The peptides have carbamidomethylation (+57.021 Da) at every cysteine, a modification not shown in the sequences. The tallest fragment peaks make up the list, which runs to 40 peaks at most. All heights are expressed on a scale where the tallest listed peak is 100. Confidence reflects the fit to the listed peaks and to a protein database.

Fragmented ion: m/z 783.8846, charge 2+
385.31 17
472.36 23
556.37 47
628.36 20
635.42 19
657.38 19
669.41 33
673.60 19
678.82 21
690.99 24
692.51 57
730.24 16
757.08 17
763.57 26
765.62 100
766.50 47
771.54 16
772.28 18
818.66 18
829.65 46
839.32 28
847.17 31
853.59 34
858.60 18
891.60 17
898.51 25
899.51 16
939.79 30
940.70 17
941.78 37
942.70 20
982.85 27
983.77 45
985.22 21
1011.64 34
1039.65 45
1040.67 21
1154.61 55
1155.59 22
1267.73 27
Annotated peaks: 556.37 (y4), 669.41 (y5), 853.59 (y7), 1039.65 (y9), 1154.61 (y10), 1267.73 (y11), 690.99 (y12(2+)), 898.51 (b9), 1011.64 (b10), 385.31 (a4), 899.51 (b9 13C), 1040.67 (y9 13C), 1155.59 (y10 13C)
Proposed peptide: GEIIDGEALLDMYK
Match confidence: 0.99
Other candidates: n/a
Molecular formula: C69H111N15O24S
Precursor mass error: -6.4 ppm
Backbone bonds with an ion: 7 of 13
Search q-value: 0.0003
Protein match: Phosphoglycerate dehydrogenase (CHLRE_07g344550v5, A0A2K3DKU5)
Protein's organism: Chlamydomonas reinhardtii
Measured neutral mass: 1565.755 Da
Order not fixed by the main ion series: G1-E2, G6-E7, A8-L9, D11-K14

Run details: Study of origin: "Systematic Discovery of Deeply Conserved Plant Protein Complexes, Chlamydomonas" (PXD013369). The sample is from Chlamydomonas reinhardtii. The sample: run type: fraction series; strain: UTEX 2337 (cell wall-less); material: whole cells; extract: nuclear extract (CelLytic PN kit); method: size exclusion fractionation (BioSep-SEC-s4000), Orbitrap Fusion; fraction: 34. The protease here was trypsin. The fragment scans are low resolution (about ±0.5 m/z).